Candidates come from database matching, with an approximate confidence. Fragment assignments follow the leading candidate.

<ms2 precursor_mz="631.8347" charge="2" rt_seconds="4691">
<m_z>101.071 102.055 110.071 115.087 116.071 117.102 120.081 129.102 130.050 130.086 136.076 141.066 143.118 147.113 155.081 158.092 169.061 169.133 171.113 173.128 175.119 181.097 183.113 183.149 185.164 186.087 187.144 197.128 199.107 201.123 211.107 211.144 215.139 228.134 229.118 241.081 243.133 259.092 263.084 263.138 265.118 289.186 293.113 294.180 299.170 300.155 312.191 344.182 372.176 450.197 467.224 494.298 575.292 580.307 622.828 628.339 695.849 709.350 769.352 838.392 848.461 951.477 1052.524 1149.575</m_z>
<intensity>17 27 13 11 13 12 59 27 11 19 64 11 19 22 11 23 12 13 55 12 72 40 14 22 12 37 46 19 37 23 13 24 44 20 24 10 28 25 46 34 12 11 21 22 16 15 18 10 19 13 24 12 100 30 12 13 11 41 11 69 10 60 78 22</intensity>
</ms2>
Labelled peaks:
102.055	immonium E
136.076	immonium Y
158.092	y1-NH3
171.113	internal PT-CO
175.119	y1
181.097	internal PT-H2O
183.149	a2
187.144	internal TL-CO
197.128	internal TL-H2O
199.107	internal PT
211.144	b2
215.139	internal TL
241.081	internal EE-H2O
243.133	internal LE
259.092	internal EE
265.118	internal YE-CO
293.113	internal YE
294.180	b3-H2O
312.191	b3
344.182	internal TLE
372.176	internal LEE
450.197	y3-NH3
467.224	y3
575.292	y9++
580.307	y4
622.828	precursor-H2O++
709.350	y5
838.392	y6
951.477	y7
1052.524	y8
1149.575	y9
Proposed sequence: IPTLEEIYER - 99%
Elemental formula: C57H91N13O19
Calculated monoisotopic mass: 1261.6554 Da
Matched intensity: 64%
Backbone bonds with an ion: 8 of 9
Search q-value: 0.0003
Measured neutral mass: 1261.655 Da
Order not shown by the fragments: Y8-E9

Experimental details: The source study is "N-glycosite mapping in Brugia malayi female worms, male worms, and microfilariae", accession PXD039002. Sample origin: Brugia malayi. Experimental condition: material: microfilariae; time: microfilariae; treatment: PNGase F deglycosylation in 18O water; extract: total tryptic peptides (no enrichment). Protease used: trypsin. Data were collected with HCD fragmentation on Q Exactive.